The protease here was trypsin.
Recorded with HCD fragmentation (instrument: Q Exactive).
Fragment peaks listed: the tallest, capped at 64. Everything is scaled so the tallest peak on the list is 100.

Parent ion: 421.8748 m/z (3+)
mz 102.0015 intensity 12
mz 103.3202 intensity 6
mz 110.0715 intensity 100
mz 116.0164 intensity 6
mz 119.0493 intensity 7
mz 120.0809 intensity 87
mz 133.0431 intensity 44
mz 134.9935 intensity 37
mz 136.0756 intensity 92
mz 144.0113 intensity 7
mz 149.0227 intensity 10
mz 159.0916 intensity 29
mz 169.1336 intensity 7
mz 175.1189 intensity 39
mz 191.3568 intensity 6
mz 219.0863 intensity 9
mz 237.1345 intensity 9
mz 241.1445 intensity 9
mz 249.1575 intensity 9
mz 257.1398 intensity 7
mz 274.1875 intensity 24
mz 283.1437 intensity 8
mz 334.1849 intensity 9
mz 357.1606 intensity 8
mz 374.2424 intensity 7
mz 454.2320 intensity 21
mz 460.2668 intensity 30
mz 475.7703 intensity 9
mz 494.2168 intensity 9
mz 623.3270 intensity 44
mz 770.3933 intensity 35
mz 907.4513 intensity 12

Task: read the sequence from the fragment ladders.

Neutral precursor mass: 1262.603 Da, from m/z 421.8748 at charge 3+.

y ions: C-terminus first, starting mass water plus a proton (19.018):
y1 175.1189: +156.1011 = R
y2 274.1875: +99.0686 = V
y3 460.2668: +186.0793 = W
y4 623.3270: +163.0602 = Y
y5 770.3933: +147.0663 = F
y6 907.4513: +137.0580 = H
Mass difference, last y ion to MH+: 356.16 = unidentified residues

Stepping through the b ions from the N-terminus, beginning from a proton (1.007):
b? 357.1606: +356.1533 = unidentified residues
b? 494.2168: +137.0562 = H

Result: [gap 356.1533]HFYWVR, incomplete where a mass is shown.

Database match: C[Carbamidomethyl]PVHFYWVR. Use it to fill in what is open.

- C[Carbamidomethyl]PV: calculated 356.152, observed 356.1533
Calculated mass 1262.602 Da; observed 1262.603 Da.

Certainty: 0.99
Peaks accounted for: 110.0715 H immonium, 120.0809 F immonium, 133.0431 a1, 136.0756 Y immonium, 159.0916 W immonium, 175.1189 y1, 237.1345 int(VH), 274.1875 y2, 334.1849 int(PVH), 357.1606 b3, 454.2320 y6²⁺, 460.2668 y3, 494.2168 b4, 623.3270 y4, 770.3933 y5, 907.4513 y6